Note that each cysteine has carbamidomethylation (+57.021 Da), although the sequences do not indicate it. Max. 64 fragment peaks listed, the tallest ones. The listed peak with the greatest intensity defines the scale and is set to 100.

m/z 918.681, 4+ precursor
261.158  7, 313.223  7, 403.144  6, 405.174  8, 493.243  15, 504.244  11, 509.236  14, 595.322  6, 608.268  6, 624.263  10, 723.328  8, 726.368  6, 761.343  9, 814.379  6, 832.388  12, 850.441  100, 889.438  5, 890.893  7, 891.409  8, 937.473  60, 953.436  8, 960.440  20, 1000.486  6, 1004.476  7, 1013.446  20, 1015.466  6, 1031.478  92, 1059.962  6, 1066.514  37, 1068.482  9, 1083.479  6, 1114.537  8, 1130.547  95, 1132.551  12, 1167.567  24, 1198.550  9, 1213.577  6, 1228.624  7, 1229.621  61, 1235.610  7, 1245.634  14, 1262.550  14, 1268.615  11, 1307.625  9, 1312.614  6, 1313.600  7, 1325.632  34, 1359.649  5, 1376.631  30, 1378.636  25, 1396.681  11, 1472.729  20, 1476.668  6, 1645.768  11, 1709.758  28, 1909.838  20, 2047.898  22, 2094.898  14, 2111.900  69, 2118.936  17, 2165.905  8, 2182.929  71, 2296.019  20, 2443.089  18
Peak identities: 1130.55: b11, 1031.48: b10, 2182.93: y21, 2111.90: y20, 1229.62: b12, 1709.76: y16, 2047.90: y20-CH4SO, 2296.02: y22, 1472.73: b14-NH3, 960.44: b9, 1909.84: y18, 2443.09: y23, 2118.94: y21-CH4SO, 2094.90: y20-NH3, 509.24: y5, 1262.55: y12, 832.39: b8, 504.24: b5, 1645.77: y16-CH4SO, 624.26: y6, 1068.48: y10, 761.34: b7, 1198.55: y12-CH4SO, 2165.91: y21-NH3, 723.33: y7, 953.44: y9, 405.17: b4, 261.16: internal-FL, 1004.48: y10-CH4SO, 890.89: y17 2+, 1312.61: y25-NH3 2+, 814.38: b8-H2O, 403.14: internal-ASDE, 889.44: y9-CH4SO, 1359.65: b13-NH3
Peptide call: FGEAVEQAQAVVFLASDEASFVNGHDMVVDGGM[Oxidation]TK
Probability correct: 85%
Alternatives: FGEAVEQAQAVVFLASDEASFVNGHDM[Oxidation]VVDGGMTK (prob. 10%)
Too few site-determining ions to place the modification firmly.
PTMs: oxidation on M33 | Elemental formula: C159H243N41O55S2 | Source protein: Uncharacterized protein (SMACR_05988, A0A8S8ZXA1) | Measured neutral mass: 3670.695 Da | Order not fixed by the main ion series: F1-A4, E6-Q7, S16-D17, S20-N23, G24-H25, M27-V28, G31-K35
Apparently also in the isolation window: GLGLGASTVMMGGLLAGTTESPGTSFVSR (3+, m/z 918.80): 595.32: y5, 850.44: y8, 937.47: y9, 1066.51: y10, 1132.55: b13, 1167.57: y11, 1245.63: b14, 1268.62: y12, 1325.63: y13

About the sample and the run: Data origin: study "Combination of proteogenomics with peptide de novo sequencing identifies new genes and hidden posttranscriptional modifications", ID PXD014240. Organism(s): Sordaria macrospora. The proteins were cleaved with trypsin.